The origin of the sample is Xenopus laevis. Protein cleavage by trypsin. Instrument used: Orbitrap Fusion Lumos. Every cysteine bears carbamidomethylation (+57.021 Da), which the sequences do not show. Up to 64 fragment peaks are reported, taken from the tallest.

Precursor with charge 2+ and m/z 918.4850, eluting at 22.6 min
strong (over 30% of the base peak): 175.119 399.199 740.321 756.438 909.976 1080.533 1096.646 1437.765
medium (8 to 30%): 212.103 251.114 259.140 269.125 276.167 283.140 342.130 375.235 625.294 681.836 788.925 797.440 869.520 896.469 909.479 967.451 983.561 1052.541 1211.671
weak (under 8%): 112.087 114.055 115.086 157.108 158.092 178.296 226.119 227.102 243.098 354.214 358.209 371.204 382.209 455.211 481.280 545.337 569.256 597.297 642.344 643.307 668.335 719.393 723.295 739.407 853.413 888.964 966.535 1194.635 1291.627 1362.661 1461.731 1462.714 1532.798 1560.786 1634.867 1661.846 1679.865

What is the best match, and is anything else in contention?
[+42.0106]-AERPEDLNLPNAVVTR
Conf.: 99%

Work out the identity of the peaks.
175.119 is y1; 276.167 is y2; 375.235 is y3; 545.337 is y5; 756.438 is y7; 869.520 is y8; 983.561 is y9; 1096.646 is y10; 1211.671 is y11; 1437.765 is y13; 719.393 is y13^2; 797.440 is y14^2; 114.055 is b1; 243.098 is b2; 399.199 is b3; 625.294 is b5; 740.321 is b6; 853.413 is b7; 967.451 is b8; 1080.533 is b9; 1291.627 is b11; 1362.661 is b12; 681.836 is b12^2; 1461.731 is b13; 1661.846 is b15; 157.108 is y1-H2O; 158.092 is y1-NH3; 259.140 is y2-NH3; 358.209 is y3-NH3; 739.407 is y7-NH3; 966.535 is y9-NH3; 788.925 is y14-NH3^2; 723.295 is b6-NH3; 371.204 is a3; 597.297 is a5; 1052.541 is a9; 909.479 is p-H2O^2; 909.976 is p-NH3^2; 212.103 is internal-PN; 227.102 is internal-PE; 283.140 is internal-PNA; 342.130 is internal-PED; 382.209 is internal-PNAV; 455.211 is internal-PEDL; 481.280 is internal-PNAVV; 569.256 is internal-PEDLN; 112.087 is imm. R-NH3

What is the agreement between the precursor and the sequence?
Calculation gives m/z 918.4841, hence an error of +0.9 ppm.

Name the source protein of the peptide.
DNA polymerase epsilon subunit 3 (pole3.L, Q6WSQ3), residues 2 to 17.

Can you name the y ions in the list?
y1, y2, y3, y5, y7, y8, y9, y10, y11, y13 and y14.